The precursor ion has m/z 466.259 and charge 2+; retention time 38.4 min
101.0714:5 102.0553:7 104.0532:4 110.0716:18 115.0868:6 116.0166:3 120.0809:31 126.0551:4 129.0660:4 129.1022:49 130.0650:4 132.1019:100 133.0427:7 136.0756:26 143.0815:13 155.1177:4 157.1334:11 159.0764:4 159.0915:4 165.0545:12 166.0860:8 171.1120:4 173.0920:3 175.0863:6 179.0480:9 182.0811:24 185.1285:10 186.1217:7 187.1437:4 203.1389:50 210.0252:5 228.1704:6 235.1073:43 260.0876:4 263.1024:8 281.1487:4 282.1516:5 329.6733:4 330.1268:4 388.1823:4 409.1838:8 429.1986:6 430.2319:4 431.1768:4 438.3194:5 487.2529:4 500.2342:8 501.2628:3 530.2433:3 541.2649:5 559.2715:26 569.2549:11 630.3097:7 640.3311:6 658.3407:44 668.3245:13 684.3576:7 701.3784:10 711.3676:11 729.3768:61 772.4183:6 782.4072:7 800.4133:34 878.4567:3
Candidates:
- KTAEEVAAL - 99%
Molecular formula: C40H70N10O15
Monoisotopic mass: 930.5022 Da
Intensity explained: 53%
Backbone bonds with an ion: 5 of 8
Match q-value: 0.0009
Source protein: Pre-mRNA-processing-splicing factor 8 (PRPF8, Q6P2Q9)
Taxon: Homo sapiens
Observed mass: 930.503 Da
Residues the ladder does not order: K1-E4
Explained peaks: 102.0553 imm. E | 115.0868 int AA-CO | 132.1019 y1 | 143.0815 int AA | 171.1120 int VA | 173.0920 int TA | 185.1285 y2-H2O | 203.1389 y2 | 329.6733 b6++ | 330.1268 int AEE | 429.1986 int AEEV | 430.2319 b4 | 431.1768 int TAEE | 541.2649 b5-H2O | 559.2715 b5 | 640.3311 b6-H2O | 658.3407 b6 | 684.3576 y7-H2O | 701.3784 a7 | 711.3676 b7-H2O | 729.3768 b7 | 772.4183 a8 | 782.4072 b8-H2O | 800.4133 b8

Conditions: Derived from Homo sapiens. Recorded for this sample: material: prefrontal cortex, sarkosyl-insoluble filament extract; clinical group: FTLD-TDP type C; extract: sarkosyl-insoluble, chymotrypsin digest; fraction: 1. The peptides come from proteins digested with chymotrypsin. Fragmentation was carried out by HCD, with Q Exactive Plus as the instrument.